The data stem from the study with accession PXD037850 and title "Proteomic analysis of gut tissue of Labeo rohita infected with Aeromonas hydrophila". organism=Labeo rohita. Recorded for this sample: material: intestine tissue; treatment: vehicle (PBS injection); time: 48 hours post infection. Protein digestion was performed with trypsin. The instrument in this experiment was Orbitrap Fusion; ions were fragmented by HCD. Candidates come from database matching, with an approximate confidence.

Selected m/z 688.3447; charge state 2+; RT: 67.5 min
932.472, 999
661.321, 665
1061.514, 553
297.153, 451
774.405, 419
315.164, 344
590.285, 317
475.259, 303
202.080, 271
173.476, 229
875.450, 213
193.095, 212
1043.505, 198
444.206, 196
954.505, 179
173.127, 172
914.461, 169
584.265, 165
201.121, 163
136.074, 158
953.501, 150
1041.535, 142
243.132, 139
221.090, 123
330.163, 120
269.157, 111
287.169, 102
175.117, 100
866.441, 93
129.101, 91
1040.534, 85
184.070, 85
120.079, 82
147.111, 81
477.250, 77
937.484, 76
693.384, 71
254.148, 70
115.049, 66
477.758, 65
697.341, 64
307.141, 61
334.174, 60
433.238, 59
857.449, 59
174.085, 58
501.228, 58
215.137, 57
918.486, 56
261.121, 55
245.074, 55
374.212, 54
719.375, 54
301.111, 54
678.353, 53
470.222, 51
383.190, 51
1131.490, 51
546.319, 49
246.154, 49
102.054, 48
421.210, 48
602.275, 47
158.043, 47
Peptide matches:
1) (+43.01)-ASLEGTLADTQAR	90%
Modifications: carbamylation on the N-terminus; Formula: C55H94N18O23; Theoretical neutral mass: 1374.6739 Da; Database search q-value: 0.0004; Observed mass: 1374.675 Da
Assignments:
- immonium E, 102.054
- b1, 115.049
- int SL-CO, 173.127
- a2, 174.085
- y1, 175.117
- b2-H2O, 184.070
- int SL, 201.121
- b2, 202.080
- int TL, 215.137
- int LE, 243.132
- y2, 246.154
- a3, 287.169
- b3-H2O, 297.153
- b3, 315.164
- int SLE, 330.163
- y3, 374.212
- b4, 444.206
- y4, 475.259
- b5, 501.228
- b6-H2O, 584.265
- y5, 590.285
- b6, 602.275
- y6, 661.321
- b7-H2O, 697.341
- y7, 774.405
- y8, 875.450
- y9-H2O, 914.461
- y9, 932.472
- y10-H2O, 1043.505
- y10, 1061.514